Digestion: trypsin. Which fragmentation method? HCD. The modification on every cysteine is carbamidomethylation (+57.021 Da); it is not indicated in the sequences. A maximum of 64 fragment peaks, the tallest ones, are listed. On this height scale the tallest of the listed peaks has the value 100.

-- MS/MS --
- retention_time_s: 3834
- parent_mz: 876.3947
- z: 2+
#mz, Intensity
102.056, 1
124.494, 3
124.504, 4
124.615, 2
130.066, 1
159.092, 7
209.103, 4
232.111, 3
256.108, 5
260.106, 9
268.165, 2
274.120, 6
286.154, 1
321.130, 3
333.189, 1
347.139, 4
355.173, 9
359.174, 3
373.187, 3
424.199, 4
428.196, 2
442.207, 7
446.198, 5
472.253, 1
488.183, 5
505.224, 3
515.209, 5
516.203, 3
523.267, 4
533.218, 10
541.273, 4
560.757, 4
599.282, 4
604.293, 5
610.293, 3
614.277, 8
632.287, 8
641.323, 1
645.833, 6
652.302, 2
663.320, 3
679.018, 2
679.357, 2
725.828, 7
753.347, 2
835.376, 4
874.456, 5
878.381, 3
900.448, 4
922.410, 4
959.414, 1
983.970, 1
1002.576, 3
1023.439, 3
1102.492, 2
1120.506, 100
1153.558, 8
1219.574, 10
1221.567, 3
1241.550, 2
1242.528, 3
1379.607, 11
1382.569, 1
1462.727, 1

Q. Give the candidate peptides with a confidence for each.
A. WSVCVPTSGDCGLGTR
ID confidence: confident

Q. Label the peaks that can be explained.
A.
  1120.506 y(11)
  1379.607 y(13)
  1219.574 y(12)
  533.218 b(4)
  355.173 b(3)-H2O
  260.106 int(VC)
  614.277 b(5)-H2O
  632.287 b(5)
  159.092 imm. W
  274.120 b(2)
  256.108 b(2)-H2O
  604.293 a(5)
  515.209 b(4)-H2O
  835.376 y(8)
  560.757 y(11)++
  922.410 y(9)
  347.139 int(SVC)
  663.320 y(6)
  610.293 y(12)++
  359.174 int(VCV)
  232.111 int(VC-CO)
  505.224 a(4)
  373.187 b(3)
  1102.492 y(11)-H2O
  333.189 y(3)

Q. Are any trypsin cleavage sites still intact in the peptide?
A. None present.

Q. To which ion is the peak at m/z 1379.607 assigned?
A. m/z 1379.607, ion y(13), the last 13 residues (CVPTSGDCGLGTR), charge 1+.

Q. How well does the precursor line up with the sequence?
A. Referenced to the computed m/z of 876.3956, the error is -1.1 ppm.